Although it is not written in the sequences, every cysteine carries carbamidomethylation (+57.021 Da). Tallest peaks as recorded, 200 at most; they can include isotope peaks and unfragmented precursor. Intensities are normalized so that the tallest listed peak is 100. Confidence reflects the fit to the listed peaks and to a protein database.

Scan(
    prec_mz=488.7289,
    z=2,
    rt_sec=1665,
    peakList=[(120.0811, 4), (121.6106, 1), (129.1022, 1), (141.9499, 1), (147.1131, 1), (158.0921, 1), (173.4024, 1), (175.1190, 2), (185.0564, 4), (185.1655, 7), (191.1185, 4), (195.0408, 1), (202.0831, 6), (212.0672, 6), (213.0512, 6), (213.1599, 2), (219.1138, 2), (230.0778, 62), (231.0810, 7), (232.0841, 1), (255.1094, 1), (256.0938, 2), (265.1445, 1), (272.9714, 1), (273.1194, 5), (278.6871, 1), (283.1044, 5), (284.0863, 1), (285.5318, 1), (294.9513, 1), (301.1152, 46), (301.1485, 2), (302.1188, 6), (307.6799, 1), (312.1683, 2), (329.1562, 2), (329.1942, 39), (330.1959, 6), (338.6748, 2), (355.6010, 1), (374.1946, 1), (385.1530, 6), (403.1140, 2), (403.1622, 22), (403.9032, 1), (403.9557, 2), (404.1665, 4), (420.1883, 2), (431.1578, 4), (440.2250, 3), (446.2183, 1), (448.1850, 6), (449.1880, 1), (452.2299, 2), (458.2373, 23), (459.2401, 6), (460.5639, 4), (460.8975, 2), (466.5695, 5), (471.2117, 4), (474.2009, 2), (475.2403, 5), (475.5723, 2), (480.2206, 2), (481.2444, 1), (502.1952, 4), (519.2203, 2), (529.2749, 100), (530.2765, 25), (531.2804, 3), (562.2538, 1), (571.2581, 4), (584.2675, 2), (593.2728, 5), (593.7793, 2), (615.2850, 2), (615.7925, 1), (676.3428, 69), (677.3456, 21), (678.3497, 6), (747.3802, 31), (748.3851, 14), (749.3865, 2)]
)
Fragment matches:
- 175.1190: y1 +R
- 329.1942: y3 +PG
- 458.2373: y4 +E
- 529.2749: y5 +A
- 676.3428: y6 +F
- 338.6748: y6^2
- 747.3802: y7 +A
- 374.1946: y7^2
- 230.0778: b2 +DN
- 301.1152: b3 +A
- 448.1850: b4 +F
- 519.2203: b5 +A
- 158.0921: y1-NH3
- 312.1683: y3-NH3
- 440.2250: y4-H2O
- 212.0672: b2-H2O
- 213.0512: b2-NH3
- 283.1044: b3-H2O
- 284.0863: b3-NH3
- 431.1578: b4-NH3
- 502.1952: b5-NH3
- 202.0831: a2
- 273.1194: a3
- 420.1883: a4
- 480.2206: prec-NH3^2
- 191.1185: internal AF-CO
- 219.1138: internal AF
- 120.0811: imm F
- 231.0810: b2 isotope
- 232.0841: b2 2nd isotope
- 302.1188: b3 isotope
- 330.1959: y3 isotope
- 449.1880: b4 isotope
- 459.2401: y4 isotope
- 530.2765: y5 isotope
- 531.2804: y5 2nd isotope
- 677.3456: y6 isotope
- 678.3497: y6 2nd isotope
- 748.3851: y7 isotope
- 749.3865: y7 2nd isotope
Rank 1: DNAFAEPGR
Estimated confidence: 0.99
Mods: none; Error: +2.3 ppm; Backbone bonds with an ion: 6 of 8

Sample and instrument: Sample from Homo sapiens. MS2 fragmentation method: HCD.